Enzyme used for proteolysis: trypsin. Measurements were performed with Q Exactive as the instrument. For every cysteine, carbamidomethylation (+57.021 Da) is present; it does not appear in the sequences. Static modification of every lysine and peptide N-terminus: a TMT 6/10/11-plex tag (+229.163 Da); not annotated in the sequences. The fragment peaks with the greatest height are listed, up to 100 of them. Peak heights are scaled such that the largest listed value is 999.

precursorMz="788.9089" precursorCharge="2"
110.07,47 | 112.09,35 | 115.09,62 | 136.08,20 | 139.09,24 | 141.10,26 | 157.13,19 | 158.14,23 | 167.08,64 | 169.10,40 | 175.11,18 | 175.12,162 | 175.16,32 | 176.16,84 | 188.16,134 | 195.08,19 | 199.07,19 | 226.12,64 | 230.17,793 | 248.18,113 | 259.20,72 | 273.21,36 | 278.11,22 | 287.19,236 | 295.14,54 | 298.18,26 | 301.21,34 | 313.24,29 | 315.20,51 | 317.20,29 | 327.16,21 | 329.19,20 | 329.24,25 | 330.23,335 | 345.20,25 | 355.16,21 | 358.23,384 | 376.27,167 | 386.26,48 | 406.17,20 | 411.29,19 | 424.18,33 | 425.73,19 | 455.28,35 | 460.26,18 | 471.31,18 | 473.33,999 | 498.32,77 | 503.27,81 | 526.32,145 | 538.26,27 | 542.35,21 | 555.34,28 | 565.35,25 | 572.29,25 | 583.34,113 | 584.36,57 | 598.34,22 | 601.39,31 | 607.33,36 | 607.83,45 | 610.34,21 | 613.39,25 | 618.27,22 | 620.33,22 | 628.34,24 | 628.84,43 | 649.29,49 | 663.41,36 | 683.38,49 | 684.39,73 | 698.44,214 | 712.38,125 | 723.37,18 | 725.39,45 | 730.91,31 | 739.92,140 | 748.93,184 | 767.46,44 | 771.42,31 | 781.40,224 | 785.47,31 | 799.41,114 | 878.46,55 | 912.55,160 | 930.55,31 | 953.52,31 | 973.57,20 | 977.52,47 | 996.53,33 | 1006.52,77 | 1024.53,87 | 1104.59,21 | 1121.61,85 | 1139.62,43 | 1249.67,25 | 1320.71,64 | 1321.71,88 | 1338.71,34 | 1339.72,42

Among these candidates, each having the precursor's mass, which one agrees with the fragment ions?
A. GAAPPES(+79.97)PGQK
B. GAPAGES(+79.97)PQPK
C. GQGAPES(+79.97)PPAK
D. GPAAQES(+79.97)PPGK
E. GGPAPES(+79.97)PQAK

Answer: B
A count of matched b and y ions gives 4 for A, 10 for B, 2 for C, 4 for D and 2 for E.

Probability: 99%
Interpreted peaks:
int AP-28	141.10
int AP	169.10
int PQ	226.12
tag ion	230.17
a1	259.20
b1	287.19
a2	330.23
int PAGE	355.16
b2	358.23
y1	376.27
b3	455.28
y2	473.33
a4	498.32
b4	526.32
a5	555.34
b5	583.34
y3-17	584.36
y3	601.39
a6	684.39
y4	698.44
b6	712.38
p-98^2	739.92
y5-98	767.46
b7-98	781.40
b8-98	878.46
y7-98	953.52
b9-98	1006.52
y9-98	1121.61